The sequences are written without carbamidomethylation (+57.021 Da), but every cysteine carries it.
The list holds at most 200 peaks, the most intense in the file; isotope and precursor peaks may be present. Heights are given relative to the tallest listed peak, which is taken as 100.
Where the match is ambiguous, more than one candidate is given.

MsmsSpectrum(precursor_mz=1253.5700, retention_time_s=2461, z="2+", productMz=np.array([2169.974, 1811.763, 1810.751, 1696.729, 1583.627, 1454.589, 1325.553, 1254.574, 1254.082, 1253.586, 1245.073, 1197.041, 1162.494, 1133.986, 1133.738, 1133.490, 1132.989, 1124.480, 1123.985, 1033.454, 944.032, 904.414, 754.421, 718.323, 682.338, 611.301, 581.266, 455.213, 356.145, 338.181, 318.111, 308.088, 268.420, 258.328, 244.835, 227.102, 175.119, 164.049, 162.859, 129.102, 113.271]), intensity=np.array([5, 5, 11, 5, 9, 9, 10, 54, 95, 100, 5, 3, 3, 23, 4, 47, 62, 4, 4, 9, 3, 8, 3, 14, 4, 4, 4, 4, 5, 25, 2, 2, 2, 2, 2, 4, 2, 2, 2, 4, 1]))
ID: IKPEEVNLEEYEEWHQDYR
Assignment confidence: very likely, 90%
Mass error: -7.7 ppm | Backbone bonds with an ion: 14 of 18 | Species: Homo sapiens | Observed mass: 2505.125 Da | Residues the ladder does not order: P3-V6, Q16-D17
What each peak is:
y1: 175.119
y2: 338.181
y4: 581.266
y5: 718.323
y6: 904.414
y7: 1033.454
y8: 1162.494
y9: 1325.553
y10: 1454.589
y11: 1583.627
y12: 1696.729
y13: 1810.751
y17²⁺: 1132.989
y18²⁺: 1197.041
y17-H2O²⁺: 1123.985
precursor-NH3²⁺: 1245.073
precursor²⁺: 1253.586
PE internal: 227.102
PEE internal: 356.145
PEEV internal: 455.213
PEEVNL internal: 682.338
y17-H2O²⁺ 13C: 1124.480
y17²⁺ 13C: 1133.490
y17²⁺ 13C2: 1133.986
precursor²⁺ 13C: 1254.082
precursor²⁺ 13C2: 1254.574
y13 13C: 1811.763

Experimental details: organism=Homo sapiens. The method of fragmentation was HCD.